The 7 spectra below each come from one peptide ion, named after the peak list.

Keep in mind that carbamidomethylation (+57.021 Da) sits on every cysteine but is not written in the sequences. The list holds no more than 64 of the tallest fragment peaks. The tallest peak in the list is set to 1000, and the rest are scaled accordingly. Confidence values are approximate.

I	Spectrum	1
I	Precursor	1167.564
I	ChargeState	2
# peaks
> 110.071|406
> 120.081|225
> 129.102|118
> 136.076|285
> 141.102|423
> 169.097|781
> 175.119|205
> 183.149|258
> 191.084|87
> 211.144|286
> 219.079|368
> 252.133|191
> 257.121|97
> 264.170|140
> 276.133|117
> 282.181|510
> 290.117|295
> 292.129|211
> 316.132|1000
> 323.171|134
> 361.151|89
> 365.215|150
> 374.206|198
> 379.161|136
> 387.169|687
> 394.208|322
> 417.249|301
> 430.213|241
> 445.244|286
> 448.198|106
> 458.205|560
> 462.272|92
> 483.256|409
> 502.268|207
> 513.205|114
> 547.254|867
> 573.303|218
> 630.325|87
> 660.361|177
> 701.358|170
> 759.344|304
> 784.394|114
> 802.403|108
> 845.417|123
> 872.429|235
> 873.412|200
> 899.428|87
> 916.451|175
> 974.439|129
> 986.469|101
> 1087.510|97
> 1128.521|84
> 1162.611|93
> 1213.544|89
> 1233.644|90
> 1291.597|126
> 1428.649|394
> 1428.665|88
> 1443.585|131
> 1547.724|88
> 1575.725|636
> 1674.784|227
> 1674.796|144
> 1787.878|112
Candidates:
#1 APLYQQTNPDYHFVLPAM(+15.99)AAA [0.99]
Modifications: oxidation on M18
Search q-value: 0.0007
Protein match: non-specific serine/threonine protein kinase (LOC118278282, A0A9R0F0M2)
Annotated peaks:
* 379.161 = y4
* 547.254 = y6 +PA
* 169.097 = b2 +AP
* 282.181 = b3 +L
* 445.244 = b4 +Y
* 573.303 = b5 +Q
* 701.358 = b6 +Q
* 802.403 = b7 +T
* 916.451 = b8 +N
* 1128.521 = b10 +PD
* 1291.597 = b11 +Y
* 1428.649 = b12 +H
* 1575.725 = b13 +F
* 1674.796 = b14 +V
* 1787.878 = b15 +L
* 1087.510 = b19(2+)
* 361.151 = y4-18
* 483.256 = y6-64
* 264.170 = b3-18
* 784.394 = b7-18
* 899.428 = b8-17
* 141.102 = a2
* 417.249 = a4
* 1547.724 = a13
* 183.149 = int PL-28
* 191.084 = int AM(+15.99)-28
* 211.144 = int PL
* 219.079 = int AM(+15.99)
* 290.117 = int AM(+15.99)A
* 292.129 = int YQ
* 316.132 = int PAM(+15.99)
* 374.206 = int PLY
* 387.169 = int PAM(+15.99)A
* 448.198 = int YHF
* 458.205 = int PAM(+15.99)AA
* 502.268 = int PLYQ
* 513.205 = int PDYH
* 630.325 = int PLYQQ
* 759.344 = int PDYHFV
* 110.071 = imm(H)
* 120.081 = imm(F)
* 136.076 = imm(Y)

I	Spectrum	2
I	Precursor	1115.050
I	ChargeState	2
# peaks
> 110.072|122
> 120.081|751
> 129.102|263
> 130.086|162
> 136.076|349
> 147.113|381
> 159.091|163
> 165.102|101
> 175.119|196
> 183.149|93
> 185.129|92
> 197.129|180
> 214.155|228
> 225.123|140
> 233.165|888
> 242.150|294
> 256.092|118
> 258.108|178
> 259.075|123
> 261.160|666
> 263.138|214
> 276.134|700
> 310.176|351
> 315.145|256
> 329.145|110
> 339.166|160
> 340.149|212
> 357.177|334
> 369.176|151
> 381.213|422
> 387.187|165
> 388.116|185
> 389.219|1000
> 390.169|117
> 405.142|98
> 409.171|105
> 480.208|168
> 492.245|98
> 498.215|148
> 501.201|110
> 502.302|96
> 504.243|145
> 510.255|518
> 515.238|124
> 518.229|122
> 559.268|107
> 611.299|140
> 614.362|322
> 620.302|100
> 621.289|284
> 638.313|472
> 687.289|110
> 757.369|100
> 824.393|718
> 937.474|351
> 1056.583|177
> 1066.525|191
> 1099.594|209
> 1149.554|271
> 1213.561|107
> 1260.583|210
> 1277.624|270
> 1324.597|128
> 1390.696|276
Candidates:
#1 LFQLDSAIQM(+15.99)ELWQEAYK [0.99]
Modifications: oxidation on M10
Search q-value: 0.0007
Annotated peaks:
* 147.113 = y1 +K
* 310.176 = y2 +Y
* 381.213 = y3 +A
* 510.255 = y4 +E
* 638.313 = y5 +Q
* 824.393 = y6 +W
* 937.474 = y7 +L
* 1066.525 = y8 +E
* 1213.561 = y9 +M(+15.99)
* 261.160 = b2 +LF
* 389.219 = b3 +Q
* 502.302 = b4 +L
* 129.102 = y1-18
* 130.086 = y1-17
* 492.245 = y4-18
* 620.302 = y5-18
* 621.289 = y5-17
* 1149.554 = y9-64
* 1324.597 = y10-17
* 1390.696 = y11-64
* 233.165 = a2
* 185.129 = int AI
* 214.155 = int QL-28
* 242.150 = int QL
* 258.108 = int QE
* 276.134 = int FQ
* 315.145 = int WQ
* 329.145 = int QEA
* 357.177 = int QLD
* 387.187 = int LDSA
* 390.169 = int M(+15.99)EL
* 405.142 = int QM(+15.99)E
* 504.243 = int FQLD
* 518.229 = int IQM(+15.99)E
* 120.081 = imm(F)
* 136.076 = imm(Y)
* 159.091 = imm(W)

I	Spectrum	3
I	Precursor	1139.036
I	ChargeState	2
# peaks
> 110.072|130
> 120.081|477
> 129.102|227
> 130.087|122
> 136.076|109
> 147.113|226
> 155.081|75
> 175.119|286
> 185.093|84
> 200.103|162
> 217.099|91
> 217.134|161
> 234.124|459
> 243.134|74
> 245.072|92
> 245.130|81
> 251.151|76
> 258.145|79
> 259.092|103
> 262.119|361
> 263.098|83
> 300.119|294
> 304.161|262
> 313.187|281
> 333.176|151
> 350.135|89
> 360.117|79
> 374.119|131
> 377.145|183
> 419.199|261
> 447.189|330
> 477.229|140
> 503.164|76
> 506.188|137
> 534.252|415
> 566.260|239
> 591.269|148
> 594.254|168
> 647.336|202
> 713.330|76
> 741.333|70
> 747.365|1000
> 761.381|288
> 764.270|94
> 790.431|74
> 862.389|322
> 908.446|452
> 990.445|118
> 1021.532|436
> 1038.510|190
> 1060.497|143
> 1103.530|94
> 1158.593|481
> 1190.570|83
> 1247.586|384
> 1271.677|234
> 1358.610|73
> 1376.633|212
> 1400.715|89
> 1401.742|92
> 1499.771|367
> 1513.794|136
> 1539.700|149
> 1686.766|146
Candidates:
#1 NFDEEELELHLFNLGGSGEK [0.99]
Modifications: none
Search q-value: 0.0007
Annotated peaks:
* 147.113 = y1 +K
* 333.176 = y3 +GE
* 477.229 = y5 +GS
* 534.252 = y6 +G
* 647.336 = y7 +L
* 761.381 = y8 +N
* 908.446 = y9 +F
* 1021.532 = y10 +L
* 1158.593 = y11 +H
* 1271.677 = y12 +L
* 1400.715 = y13 +E
* 1513.794 = y14 +L
* 262.119 = b2 +NF
* 377.145 = b3 +D
* 506.188 = b4 +E
* 764.270 = b6 +EE
* 129.102 = y1-18
* 130.087 = y1-17
* 258.145 = y2-18
* 360.117 = b3-17
* 234.124 = a2
* 243.134 = int EL
* 251.151 = int LH
* 259.092 = int EE
* 374.119 = int DEE
* 503.164 = int DEEE
* 110.072 = imm(H)
* 120.081 = imm(F)

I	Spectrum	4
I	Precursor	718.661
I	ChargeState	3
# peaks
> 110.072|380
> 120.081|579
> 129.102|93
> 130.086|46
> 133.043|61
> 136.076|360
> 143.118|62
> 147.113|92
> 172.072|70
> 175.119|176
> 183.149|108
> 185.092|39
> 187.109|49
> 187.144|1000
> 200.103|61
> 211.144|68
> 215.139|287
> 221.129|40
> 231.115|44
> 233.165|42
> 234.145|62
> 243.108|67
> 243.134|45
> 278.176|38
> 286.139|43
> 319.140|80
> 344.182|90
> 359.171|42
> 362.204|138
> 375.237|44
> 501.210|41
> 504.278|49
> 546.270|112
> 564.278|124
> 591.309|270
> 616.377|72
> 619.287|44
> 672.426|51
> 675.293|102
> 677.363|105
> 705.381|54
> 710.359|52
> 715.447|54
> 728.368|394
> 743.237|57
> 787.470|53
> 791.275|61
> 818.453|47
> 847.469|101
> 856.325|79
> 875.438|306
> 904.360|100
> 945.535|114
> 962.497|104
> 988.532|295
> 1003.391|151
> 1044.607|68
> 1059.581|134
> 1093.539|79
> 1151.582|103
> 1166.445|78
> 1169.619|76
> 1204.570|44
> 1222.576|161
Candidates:
#1 GSCHADDLFYLFHSEISR [0.99]
Modifications: only the fixed ones
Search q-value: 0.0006
Annotated peaks:
* 175.119 = y1 +R
* 375.237 = y3 +IS
* 504.278 = y4 +E
* 591.309 = y5 +S
* 728.368 = y6 +H
* 875.438 = y7 +F
* 1151.582 = y9 +YL
* 743.237 = b7
* 856.325 = b8 +L
* 1003.391 = b9 +F
* 1166.445 = b10 +Y
* 710.359 = y6-18
* 215.139 = int EI-28
* 243.134 = int EI
* 501.210 = int FHSE
* 110.072 = imm(H)
* 120.081 = imm(F)
* 133.043 = imm(C(cam))
* 136.076 = imm(Y)

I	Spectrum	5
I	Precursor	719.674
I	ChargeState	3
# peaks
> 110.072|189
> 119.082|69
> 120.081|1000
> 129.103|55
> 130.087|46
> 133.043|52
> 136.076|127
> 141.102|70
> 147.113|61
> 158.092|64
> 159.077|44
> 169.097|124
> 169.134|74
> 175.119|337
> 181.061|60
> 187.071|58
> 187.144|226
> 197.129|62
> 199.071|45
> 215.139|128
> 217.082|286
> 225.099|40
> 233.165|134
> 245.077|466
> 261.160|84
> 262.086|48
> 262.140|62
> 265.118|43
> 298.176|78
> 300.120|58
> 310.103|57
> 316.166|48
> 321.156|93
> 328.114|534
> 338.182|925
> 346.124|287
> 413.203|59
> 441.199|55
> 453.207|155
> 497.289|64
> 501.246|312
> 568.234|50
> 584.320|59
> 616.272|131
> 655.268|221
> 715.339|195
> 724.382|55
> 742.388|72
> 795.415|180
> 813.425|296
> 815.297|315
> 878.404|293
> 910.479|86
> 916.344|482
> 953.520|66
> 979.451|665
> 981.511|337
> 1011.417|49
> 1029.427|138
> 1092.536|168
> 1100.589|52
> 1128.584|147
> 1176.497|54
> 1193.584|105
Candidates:
#1 FIVHSGTAPAFLTCSDDYR [0.99]
Modifications: only the fixed ones
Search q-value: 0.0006
Annotated peaks:
* 175.119 = y1 +R
* 338.182 = y2 +Y
* 453.207 = y3 +D
* 568.234 = y4 +D
* 655.268 = y5 +S
* 815.297 = y6 +C
* 916.344 = y7 +T
* 1029.427 = y8 +L
* 1176.497 = y9 +F
* 261.160 = b2 +FI
* 497.289 = b4 +VH
* 584.320 = b5 +S
* 742.388 = b7 +GT
* 813.425 = b8 +A
* 910.479 = b9 +P
* 981.511 = b10 +A
* 1128.584 = b11 +F
* 158.092 = y1-17
* 321.156 = y2-17
* 1011.417 = y8-18
* 724.382 = b7-18
* 795.415 = b8-18
* 233.165 = a2
* 953.520 = a10
* 1100.589 = a11
* 141.102 = int AP-28
* 159.077 = int GT
* 169.097 = int AP
* 187.144 = int LT-28
* 197.129 = int LT-18
* 215.139 = int LT
* 225.099 = int HS
* 262.086 = int TC
* 316.166 = int PAF
* 110.072 = imm(H)
* 120.081 = imm(F)
* 133.043 = imm(C(cam))
* 136.076 = imm(Y)

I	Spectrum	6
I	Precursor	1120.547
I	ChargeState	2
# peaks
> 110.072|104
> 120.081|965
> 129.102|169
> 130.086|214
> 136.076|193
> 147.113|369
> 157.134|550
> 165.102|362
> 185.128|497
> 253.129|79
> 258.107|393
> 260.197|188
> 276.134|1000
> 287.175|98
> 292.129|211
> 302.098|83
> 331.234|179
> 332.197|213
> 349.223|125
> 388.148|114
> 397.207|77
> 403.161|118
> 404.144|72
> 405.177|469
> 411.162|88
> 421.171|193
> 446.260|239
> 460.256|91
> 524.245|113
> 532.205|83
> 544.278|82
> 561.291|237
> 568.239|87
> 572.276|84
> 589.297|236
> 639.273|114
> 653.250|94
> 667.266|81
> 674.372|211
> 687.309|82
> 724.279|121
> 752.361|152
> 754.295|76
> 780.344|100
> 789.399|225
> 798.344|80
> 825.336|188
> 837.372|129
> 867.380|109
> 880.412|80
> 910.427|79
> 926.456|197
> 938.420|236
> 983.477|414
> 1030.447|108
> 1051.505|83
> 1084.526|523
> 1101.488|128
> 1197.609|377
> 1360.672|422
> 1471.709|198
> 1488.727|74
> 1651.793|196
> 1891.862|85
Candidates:
#1 AIFQEYQYLTGHDIDDAIK [0.99]
Modifications: none
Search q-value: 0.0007
Annotated peaks:
* 147.113 = y1 +K
* 260.197 = y2 +I
* 331.234 = y3 +A
* 446.260 = y4 +D
* 561.291 = y5 +D
* 674.372 = y6 +I
* 789.399 = y7 +D
* 926.456 = y8 +H
* 983.477 = y9 +G
* 1084.526 = y10 +T
* 1197.609 = y11 +L
* 1360.672 = y12 +Y
* 1488.727 = y13 +Q
* 1651.793 = y14 +Y
* 185.128 = b2 +AI
* 332.197 = b3 +F
* 460.256 = b4 +Q
* 589.297 = b5 +E
* 752.361 = b6 +Y
* 880.412 = b7 +Q
* 129.102 = y1-18
* 130.086 = y1-17
* 1471.709 = y13-17
* 572.276 = b5-17
* 1891.862 = b16-18
* 157.134 = a2
* 258.107 = int QE
* 276.134 = int FQ
* 292.129 = int YQ
* 302.098 = int DDA
* 403.161 = int QEY-18
* 405.177 = int FQE
* 411.162 = int TGHD
* 421.171 = int QEY
* 568.239 = int FQEY
* 110.072 = imm(H)
* 120.081 = imm(F)
* 136.076 = imm(Y)

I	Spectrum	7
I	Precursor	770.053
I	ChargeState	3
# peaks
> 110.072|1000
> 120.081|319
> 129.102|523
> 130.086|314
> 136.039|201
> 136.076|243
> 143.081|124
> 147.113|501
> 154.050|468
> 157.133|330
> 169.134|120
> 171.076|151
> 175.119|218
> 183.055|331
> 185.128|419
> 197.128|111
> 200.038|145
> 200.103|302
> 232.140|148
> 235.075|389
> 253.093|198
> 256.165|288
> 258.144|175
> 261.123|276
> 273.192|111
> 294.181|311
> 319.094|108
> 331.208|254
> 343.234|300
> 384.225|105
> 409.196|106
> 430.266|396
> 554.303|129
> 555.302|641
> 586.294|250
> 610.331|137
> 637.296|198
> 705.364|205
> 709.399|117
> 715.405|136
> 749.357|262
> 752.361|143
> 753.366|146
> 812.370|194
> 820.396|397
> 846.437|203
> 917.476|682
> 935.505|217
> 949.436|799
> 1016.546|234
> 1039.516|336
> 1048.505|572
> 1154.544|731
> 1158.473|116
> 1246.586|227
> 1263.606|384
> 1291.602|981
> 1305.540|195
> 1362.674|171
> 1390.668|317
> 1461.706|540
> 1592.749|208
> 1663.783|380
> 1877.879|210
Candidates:
#1 RPLNEVNSNDH(+15.99)VAMAVDSPVK [0.85]
#2 RPLNEVNSNDHVAM(+15.99)AVDSPVK [0.05]
Modifications: oxidation on H11
Protein match: polo kinase (LOC113492842, A0A7E5VDF3)
Annotated peaks for the first candidate:
* 147.113 = y1 +K
* 343.234 = y3 +PV
* 430.266 = y4 +S
* 715.405 = y7 +AVD
* 846.437 = y8 +M
* 917.476 = y9 +A
* 1016.546 = y10 +V
* 610.331 = b5
* 709.399 = b6 +V
* 129.102 = y1-18
* 130.086 = y1-17
* 175.119 = b3-18(2+)
* 232.140 = b4-18(2+)
* 110.072 = imm(H)

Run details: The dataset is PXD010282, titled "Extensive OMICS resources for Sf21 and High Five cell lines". The study's record names Spodoptera frugiperda and Trichoplusia ni. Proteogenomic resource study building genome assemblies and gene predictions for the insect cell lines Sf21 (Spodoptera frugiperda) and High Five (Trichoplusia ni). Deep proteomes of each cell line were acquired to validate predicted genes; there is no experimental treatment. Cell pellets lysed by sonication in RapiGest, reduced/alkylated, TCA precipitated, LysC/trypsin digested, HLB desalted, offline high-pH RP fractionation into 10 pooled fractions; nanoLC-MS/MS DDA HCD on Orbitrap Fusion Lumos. Proteolytic enzyme: trypsin. These are deconvoluted peaks, so an ion of higher charge, the precursor included, can appear at its 1+ m/z.